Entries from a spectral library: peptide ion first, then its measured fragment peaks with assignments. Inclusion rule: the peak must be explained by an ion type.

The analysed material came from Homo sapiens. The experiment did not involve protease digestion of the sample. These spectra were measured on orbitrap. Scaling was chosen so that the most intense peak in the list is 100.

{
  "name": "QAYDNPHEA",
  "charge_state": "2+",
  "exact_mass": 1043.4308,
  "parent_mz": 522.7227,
  "mass": [110.071, 136.076, 172.108, 182.092, 183.076, 200.103, 201.087, 207.124, 230.078, 235.119, 251.103, 267.109, 279.098, 356.156, 364.161, 393.141, 435.199, 453.210, 460.181, 464.190, 574.225, 671.276, 682.278, 845.343],
  "abundance": [39, 100, 15, 16, 7, 5, 7, 12, 4, 35, 4, 8, 8, 24, 10, 6, 8, 33, 8, 6, 37, 16, 11, 6],
  "assignment": ["imm H", "imm Y", "a2", "b2-H2O", "b2-NH3", "b2", "y2-H2O", "PH-CO internal", "DN internal", "PH internal", "YD-CO internal", "HE internal", "YD internal", "y3", "PHE internal", "YDN internal", "y4-H2O", "y4", "b4-H2O", "DNPH internal", "b5-H2O", "b6-H2O", "y6", "y7"]
}
Conf.: 99%

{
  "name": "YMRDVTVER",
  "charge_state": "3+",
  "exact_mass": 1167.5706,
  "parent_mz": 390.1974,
  "mass": [112.087, 136.076, 158.092, 173.128, 175.119, 201.124, 267.116, 272.136, 283.624, 287.135, 304.162, 386.204, 403.176, 403.230, 437.741, 451.213, 504.278, 566.239, 603.346, 637.313, 665.307, 718.374, 748.343, 987.502, 1005.514],
  "abundance": [6, 100, 6, 7, 38, 5, 3, 6, 3, 4, 15, 4, 16, 29, 6, 3, 25, 23, 5, 21, 4, 8, 3, 16, 59],
  "assignment": ["imm R-NH3", "imm Y", "y1-NH3", "VT-CO internal", "y1", "VT internal", "a2", "RD internal", "b4++", "y2-NH3", "y2", "y3-NH3", "MRD internal", "y3", "y7++", "b3", "y4", "b4", "y5", "a5", "b5", "y6", "b6-H2O", "y8-H2O", "y8"]
}
Conf.: 99%